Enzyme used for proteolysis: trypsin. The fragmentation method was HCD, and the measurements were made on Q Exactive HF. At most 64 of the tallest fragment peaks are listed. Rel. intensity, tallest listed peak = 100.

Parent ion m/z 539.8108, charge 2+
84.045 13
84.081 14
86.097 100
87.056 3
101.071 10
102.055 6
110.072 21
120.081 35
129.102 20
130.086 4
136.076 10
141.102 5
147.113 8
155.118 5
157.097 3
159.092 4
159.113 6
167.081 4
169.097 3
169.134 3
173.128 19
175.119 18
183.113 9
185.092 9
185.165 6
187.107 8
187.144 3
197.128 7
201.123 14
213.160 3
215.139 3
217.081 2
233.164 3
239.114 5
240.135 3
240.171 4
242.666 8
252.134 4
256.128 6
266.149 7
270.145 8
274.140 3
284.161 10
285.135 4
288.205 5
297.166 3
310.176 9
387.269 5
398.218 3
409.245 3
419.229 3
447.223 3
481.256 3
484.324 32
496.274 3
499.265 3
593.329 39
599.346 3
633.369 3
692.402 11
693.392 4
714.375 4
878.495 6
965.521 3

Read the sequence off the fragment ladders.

The precursor, m/z 539.8108 with charge state 2+, has neutral mass 1077.607 Da.

y fragments, read from the C-terminus, starting with one water and one proton (19.018):
y1 147.113: +128.095 = K
y2 310.176: +163.063 = Y
y3 409.245: +99.069 = V
y4 496.274: +87.029 = S
y5 593.329: +97.055 = P
y6 692.402: +99.073 = V
y(n) 878.495: +186.093 = a gap that could be W, or S + V
y(n) 965.521: +87.026 = S
From the last y ion to the intact peptide (MH+): 113.09 = L/I

These steps get as far as LS[186.093]VPSVYK, leaving the gaps open. L = Leu or Ile.

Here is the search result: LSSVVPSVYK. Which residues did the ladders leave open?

186.093 Da is SV, whose residues add up to 186.100.
Calculated mass 1077.607 Da; observed 1077.607 Da.

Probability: 99%
Peak assignments: y1 at 147.11, y2 at 310.18, y3 at 409.25, y4 at 496.27, y5 at 593.33, y5²⁺ at 297.17, y6 at 692.40, y8 at 878.50, y9 at 965.52, b2 at 201.12, y1-H2O at 129.10, y1-NH3 at 130.09, b2-H2O at 183.11, b3-H2O at 270.15, a2 at 173.13, int PS-CO at 157.10, int SV-CO at 159.11, int PS-H2O at 167.08, int SV-H2O at 169.10, int VP-CO at 169.13, int PS at 185.09, int SV at 187.11, int VP at 197.13, int SSV-H2O at 256.13, int VPS-H2O at 266.15, int SSV at 274.14, int VPS at 284.16, int PSVY at 447.22, immonium K-NH3 at 84.08, immonium L/I at 86.10, immonium Y at 136.08